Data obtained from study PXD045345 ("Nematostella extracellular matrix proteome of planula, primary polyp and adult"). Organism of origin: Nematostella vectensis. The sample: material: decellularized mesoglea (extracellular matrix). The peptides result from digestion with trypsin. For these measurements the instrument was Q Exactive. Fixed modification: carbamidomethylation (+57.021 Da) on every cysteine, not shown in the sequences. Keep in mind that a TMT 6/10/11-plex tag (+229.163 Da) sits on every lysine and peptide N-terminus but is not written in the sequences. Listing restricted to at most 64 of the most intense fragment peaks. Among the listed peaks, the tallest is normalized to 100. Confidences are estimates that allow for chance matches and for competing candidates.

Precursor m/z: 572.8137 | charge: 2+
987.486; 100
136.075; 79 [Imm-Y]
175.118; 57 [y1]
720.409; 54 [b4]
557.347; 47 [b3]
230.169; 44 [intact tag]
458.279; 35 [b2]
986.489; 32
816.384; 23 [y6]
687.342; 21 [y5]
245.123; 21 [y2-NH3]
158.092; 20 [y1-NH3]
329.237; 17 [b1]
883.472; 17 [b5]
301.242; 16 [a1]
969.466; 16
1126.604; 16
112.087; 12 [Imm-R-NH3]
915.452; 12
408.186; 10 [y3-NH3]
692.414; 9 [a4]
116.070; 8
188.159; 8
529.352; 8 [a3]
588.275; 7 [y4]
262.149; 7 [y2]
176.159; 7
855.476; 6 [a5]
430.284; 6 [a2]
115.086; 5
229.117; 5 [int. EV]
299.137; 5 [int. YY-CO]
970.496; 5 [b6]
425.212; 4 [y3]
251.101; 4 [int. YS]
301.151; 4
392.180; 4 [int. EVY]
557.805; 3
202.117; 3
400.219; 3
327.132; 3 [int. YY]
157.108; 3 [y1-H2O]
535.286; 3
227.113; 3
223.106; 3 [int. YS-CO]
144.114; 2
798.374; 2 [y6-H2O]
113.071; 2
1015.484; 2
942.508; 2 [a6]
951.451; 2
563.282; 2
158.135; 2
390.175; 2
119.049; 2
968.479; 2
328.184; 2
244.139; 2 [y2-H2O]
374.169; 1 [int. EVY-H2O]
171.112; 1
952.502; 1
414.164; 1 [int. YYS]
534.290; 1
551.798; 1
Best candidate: VEVYYSR 0.99
Explained intensity: 69% | Bond coverage: 6 of 6 | Protein: SRCR domain-containing protein (NEMVEDRAFT_v1g124706, A7SND8) | Protein positions: 120-126 | Species: Nematostella vectensis | Measured neutral mass: 1143.613 Da